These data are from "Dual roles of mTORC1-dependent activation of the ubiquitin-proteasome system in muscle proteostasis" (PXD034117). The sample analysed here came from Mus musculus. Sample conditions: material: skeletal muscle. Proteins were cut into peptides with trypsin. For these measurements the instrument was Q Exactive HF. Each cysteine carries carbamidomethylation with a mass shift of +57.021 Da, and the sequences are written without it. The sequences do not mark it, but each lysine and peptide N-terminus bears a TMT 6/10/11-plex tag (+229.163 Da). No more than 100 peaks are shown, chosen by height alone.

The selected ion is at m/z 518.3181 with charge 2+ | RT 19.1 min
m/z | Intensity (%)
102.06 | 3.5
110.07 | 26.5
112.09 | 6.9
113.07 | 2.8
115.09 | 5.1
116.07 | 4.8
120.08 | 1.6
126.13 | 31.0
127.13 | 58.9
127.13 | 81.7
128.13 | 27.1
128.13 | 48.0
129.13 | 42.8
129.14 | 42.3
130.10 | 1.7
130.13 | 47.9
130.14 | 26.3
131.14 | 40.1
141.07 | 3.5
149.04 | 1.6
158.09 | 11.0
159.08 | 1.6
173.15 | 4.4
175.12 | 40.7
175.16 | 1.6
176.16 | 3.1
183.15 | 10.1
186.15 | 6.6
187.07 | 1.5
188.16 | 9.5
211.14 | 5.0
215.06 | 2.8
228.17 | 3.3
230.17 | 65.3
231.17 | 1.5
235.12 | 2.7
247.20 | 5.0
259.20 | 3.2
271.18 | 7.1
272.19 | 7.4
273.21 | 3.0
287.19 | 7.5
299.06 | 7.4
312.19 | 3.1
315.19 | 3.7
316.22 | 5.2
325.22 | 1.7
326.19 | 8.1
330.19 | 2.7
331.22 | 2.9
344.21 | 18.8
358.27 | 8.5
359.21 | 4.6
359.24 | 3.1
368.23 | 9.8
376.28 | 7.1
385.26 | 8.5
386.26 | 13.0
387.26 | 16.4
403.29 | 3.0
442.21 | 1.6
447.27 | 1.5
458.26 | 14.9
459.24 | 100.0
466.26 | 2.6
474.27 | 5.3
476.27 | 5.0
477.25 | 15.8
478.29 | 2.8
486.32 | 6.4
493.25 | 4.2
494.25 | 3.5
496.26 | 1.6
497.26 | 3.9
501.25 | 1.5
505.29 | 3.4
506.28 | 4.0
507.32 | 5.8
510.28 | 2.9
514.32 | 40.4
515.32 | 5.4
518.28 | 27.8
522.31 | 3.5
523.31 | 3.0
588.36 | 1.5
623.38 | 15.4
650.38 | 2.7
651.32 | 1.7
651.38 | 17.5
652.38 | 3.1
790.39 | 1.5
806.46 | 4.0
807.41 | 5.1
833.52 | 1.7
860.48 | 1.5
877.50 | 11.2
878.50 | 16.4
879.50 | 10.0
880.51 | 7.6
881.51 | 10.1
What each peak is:
175.12: y1
385.26: y3
522.31: y4
650.38: y5
287.19: b1
386.26: b2
514.32: b3
651.38: b4
326.19: b4^2+
158.09: y1-NH3
271.18: y2-NH3
368.23: y3-NH3
505.29: y4-NH3
259.20: a1
358.27: a2
486.32: a3
623.38: a4
110.07: imm(H)
112.09: imm(R-NH3)
230.17: tag ion
126.13: tag reporter
127.13: tag reporter
127.13: tag reporter
128.13: tag reporter
128.13: tag reporter
129.13: tag reporter
129.14: tag reporter
130.13: tag reporter
130.14: tag reporter
131.14: tag reporter
231.17: tag ion 13C
515.32: b3 13C
652.38: b4 13C
Putative peptide: GVQHPLR 99%
Elemental formula: C43[13C]4H79N14[15N]O11
Precursor error: +2.7 ppm
Protein: Vacuolar protein sorting-associated protein 35 (Vps35, Q9EQH3)
Protein positions: 139-145
Protein's organism: Mus musculus
Observed mass: 1034.622 Da
Residues the ladder does not order: P5-L6